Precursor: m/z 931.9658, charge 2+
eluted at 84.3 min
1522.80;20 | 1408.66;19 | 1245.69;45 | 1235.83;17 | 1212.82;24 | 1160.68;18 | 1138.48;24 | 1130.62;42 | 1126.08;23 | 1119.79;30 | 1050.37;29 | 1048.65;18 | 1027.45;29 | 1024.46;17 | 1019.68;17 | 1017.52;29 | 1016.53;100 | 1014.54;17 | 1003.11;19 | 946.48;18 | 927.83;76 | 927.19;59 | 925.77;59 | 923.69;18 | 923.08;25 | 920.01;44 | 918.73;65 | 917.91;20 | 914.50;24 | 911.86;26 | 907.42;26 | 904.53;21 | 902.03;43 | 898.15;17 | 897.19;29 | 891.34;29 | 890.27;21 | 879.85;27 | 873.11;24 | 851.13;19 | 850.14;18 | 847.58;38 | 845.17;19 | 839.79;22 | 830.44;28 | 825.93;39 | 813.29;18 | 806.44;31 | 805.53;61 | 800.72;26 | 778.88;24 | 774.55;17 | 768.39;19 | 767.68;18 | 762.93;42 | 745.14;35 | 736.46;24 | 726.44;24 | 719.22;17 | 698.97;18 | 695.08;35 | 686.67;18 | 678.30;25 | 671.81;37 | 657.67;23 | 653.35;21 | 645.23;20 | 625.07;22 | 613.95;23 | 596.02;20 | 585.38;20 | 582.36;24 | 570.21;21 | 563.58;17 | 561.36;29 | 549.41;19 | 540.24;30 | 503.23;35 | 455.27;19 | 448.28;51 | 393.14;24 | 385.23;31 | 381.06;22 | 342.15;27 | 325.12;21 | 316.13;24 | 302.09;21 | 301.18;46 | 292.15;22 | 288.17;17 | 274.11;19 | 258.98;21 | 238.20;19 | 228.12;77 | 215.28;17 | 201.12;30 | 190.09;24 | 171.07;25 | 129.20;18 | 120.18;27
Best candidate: INLNYDNPNPFLC(cam)LR (99%)
Formula: C83H127N23O24S
Monoisotopic mass: 1861.9145 Da
Mass error: +1.4 ppm
Explained intensity: 24%
Backbone bonds with an ion: 10 of 14
Measured neutral mass: 1861.917 Da
Peak identities: y2 +LR 288.17, y3 +C(cam) 448.28, y4 +L 561.36, y6 +PF 805.53, y8 +PN 1016.53, y9 +N 1130.62, y10 +D 1245.69, y11 +Y 1408.66, y12 +N 1522.80, b2 +IN 228.12, b4 +LN 455.27, b7 +YDN 847.58, b7-NH3 830.44, b10-NH3 1138.48, precursor-H2O²⁺ 923.08, imm(F) 120.18, y6 iso1 806.44, y8 iso1 1017.52

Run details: The sample was obtained from Methylorubrum extorquens PA1. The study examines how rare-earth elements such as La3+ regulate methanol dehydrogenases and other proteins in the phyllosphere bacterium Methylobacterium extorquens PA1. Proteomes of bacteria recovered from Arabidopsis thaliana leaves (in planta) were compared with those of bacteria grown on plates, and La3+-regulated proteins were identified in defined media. The sample: strain: PA1; material: bacterial cells; setting: in planta (Arabidopsis thaliana phyllosphere). Peptides were produced with trypsin as the protease. The mass spectrometer used was Orbitrap Fusion, with HCD as the fragmentation method. The fragment scans are low resolution (about ±0.5 m/z).